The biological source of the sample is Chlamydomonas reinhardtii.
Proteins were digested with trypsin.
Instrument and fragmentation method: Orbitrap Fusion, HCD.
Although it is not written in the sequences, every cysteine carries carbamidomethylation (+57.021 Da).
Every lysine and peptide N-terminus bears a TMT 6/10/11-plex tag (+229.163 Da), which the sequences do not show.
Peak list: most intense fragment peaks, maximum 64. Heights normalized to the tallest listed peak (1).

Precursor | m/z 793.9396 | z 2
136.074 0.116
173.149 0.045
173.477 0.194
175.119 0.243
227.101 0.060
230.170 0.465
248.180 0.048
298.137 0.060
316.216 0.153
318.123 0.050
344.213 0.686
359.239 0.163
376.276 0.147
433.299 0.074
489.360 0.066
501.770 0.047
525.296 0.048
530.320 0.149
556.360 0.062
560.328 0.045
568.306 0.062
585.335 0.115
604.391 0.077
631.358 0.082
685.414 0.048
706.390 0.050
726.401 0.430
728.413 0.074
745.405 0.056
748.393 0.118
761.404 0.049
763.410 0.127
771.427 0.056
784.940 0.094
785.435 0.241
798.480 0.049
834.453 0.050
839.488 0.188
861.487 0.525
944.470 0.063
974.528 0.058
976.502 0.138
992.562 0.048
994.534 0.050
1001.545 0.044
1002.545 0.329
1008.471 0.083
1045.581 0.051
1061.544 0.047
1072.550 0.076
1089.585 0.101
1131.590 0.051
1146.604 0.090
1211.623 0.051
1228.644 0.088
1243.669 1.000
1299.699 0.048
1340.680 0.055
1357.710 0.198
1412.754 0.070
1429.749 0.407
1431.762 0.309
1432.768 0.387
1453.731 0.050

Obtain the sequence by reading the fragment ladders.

The 2+ precursor at m/z 793.9396 corresponds to a neutral mass of 1585.865 Da.

From a start of water plus a proton (19.018), the y ions read from the C-terminal end:
y1 175.119: +156.101 = R
y3 359.239: +184.120 = a gap that could be A + L/I
y5 585.335: +226.096 = a gap that could be E + P
y6 748.393: +163.058 = Y
y7 861.487: +113.094 = L/I
y8 976.502: +115.015 = D
y9 1089.585: +113.083 = L/I
y10 1146.604: +57.019 = G
y11 1243.669: +97.065 = P
Intact peptide (MH+) less the final y ion: 343.20 = N with the terminal +229.16

b ions, from the N-terminus, starting at a proton (1.007):
b1 344.213: +343.206 = N with the terminal +229.16
b? 726.401: +382.188 = a gap that this step does not resolve
b? 839.488: +113.087 = L/I
b? 1002.545: +163.057 = Y
b? 1228.644: +226.099 = a gap that could be E + P
b? 1299.699: +71.055 = A
The last b ion falls 269.16 short of MH+ minus water, which corresponds to a gap that this step does not resolve

From b 1299.699, y 175.119 and the neutral mass: 113.06 = L/I

Putting the steps together: NPGLDLY(226.099 Da)ALR. This is not a full sequence. Mass does not tell L from I, so L stands for either.

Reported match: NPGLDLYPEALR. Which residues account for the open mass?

226.099 = PE (calculated 226.095)
Calculated mass 1585.867 Da; observed 1585.865 Da.

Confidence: 0.99
Peak labels:
- 136.074: immonium Y
- 175.119: y1
- 227.101: int PE
- 230.170: tag ion
- 298.137: int PEA
- 316.216: a1
- 344.213: b1
- 359.239: y3
- 568.306: y5-NH3
- 585.335: y5
- 726.401: b5
- 748.393: y6
- 784.940: precursor-H2O 2+
- 785.435: precursor-NH3 2+
- 839.488: b6
- 861.487: y7
- 976.502: y8
- 1002.545: b7
- 1072.550: y9-NH3
- 1089.585: y9
- 1146.604: y10
- 1211.623: b9-NH3
- 1228.644: b9
- 1243.669: y11
- 1299.699: b10
- 1412.754: b11